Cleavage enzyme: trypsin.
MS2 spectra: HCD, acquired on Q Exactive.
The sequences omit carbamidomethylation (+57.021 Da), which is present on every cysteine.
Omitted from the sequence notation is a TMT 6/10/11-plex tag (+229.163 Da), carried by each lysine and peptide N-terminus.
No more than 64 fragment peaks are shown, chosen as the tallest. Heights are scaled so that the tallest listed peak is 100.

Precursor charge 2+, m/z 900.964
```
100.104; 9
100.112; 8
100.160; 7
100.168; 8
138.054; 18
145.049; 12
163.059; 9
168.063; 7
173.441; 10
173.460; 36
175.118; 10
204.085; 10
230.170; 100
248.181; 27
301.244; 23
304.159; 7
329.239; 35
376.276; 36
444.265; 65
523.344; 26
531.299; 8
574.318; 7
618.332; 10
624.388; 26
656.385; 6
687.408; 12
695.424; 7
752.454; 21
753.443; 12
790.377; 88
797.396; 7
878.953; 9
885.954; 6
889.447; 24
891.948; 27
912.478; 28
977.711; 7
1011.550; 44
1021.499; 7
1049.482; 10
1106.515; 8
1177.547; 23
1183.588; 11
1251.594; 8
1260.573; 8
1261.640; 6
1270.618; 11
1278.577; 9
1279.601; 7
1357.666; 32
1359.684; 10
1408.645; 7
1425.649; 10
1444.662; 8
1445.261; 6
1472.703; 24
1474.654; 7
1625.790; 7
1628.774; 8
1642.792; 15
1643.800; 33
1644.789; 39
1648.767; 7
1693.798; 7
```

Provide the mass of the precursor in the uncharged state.
1799.913 Da. Working: subtract the proton mass 1.00728 from the m/z, then multiply by 2.

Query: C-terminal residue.
That is lysine (K).

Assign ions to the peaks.
376.276  y1
523.344  y2
624.388  y3
695.424  y4
752.454  y5
912.478  y6
1011.550  y7
1183.588  y9
1270.618  y10
1357.666  y11
1472.703  y12
329.239  b1
444.265  b2
531.299  b3
618.332  b4
790.377  b6
889.447  b7
1049.482  b8
1106.515  b9
1177.547  b10
1278.577  b11
1425.649  b12
1260.573  b11-18
301.244  a1
891.948  precursor-18^2
230.170  cleaved tag

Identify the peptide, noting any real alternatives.
VDSSGDVCGATFK
Confidence: 0.99
Other candidates: -

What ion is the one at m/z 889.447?
The identity of the m/z 889.447 peak is b7: the first 7 residues (VDSSGDV), charge 1+.

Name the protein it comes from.
DUF3700 domain-containing protein (At5g43830, A0A178U6D3), residues 214 to 226; it is shared, with other genes numbering 1.